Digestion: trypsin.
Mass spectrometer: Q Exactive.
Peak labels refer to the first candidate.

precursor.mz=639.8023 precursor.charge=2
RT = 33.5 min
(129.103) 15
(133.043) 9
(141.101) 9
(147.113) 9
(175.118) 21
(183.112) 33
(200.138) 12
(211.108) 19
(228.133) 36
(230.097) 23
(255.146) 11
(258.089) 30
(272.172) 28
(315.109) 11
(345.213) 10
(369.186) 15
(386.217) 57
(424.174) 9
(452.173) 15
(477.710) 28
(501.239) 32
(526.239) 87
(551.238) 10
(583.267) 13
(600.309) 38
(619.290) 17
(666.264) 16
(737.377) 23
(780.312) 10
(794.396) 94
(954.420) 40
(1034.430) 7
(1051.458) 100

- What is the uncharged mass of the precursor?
  Subtract 1.00728 from the m/z and multiply the result by 2: 1277.590 Da.

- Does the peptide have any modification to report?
  Yes, record carbamidomethylation on C4.

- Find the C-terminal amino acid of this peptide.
  R, arginine.

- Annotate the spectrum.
  133.043 [imm(C(cam))] | 175.118 [y1] | 200.138 [a2] | 211.108 [b2-NH3] | 228.133 [b2] | 230.097 [int(PC[Carbamidomethyl]-CO)] | 255.146 [y2-NH3] | 258.089 [int(PC[Carbamidomethyl])] | 272.172 [y2] | 315.109 [int(PC[Carbamidomethyl]G)] | 369.186 [y6 2+] | 386.217 [y3] | 452.173 [int(PC[Carbamidomethyl]GH)] | 477.710 [y8 2+] | 501.239 [y4] | 526.239 [y9 2+] | 551.238 [int(PC[Carbamidomethyl]GHV)] | 583.267 [y10 2+] | 600.309 [y5] | 666.264 [int(PC[Carbamidomethyl]GHVD)] | 737.377 [y6] | 794.396 [y7] | 954.420 [y8] | 1034.430 [y9-NH3] | 1051.458 [y9]

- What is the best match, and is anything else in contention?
  INPC[Carbamidomethyl]GHVDNPR (prob. 0.99)

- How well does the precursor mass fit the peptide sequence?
  We calculate m/z 639.8040, so the error is -2.7 ppm.

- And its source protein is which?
  Cation-independent mannose-6-phosphate receptor (Igf2r, G3V824), residues 61 to 71.

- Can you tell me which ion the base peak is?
  Peak m/z 1051.458 -> y9: the last 9 residues (PCGHVDNPR), charge 1+.

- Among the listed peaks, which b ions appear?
  b2.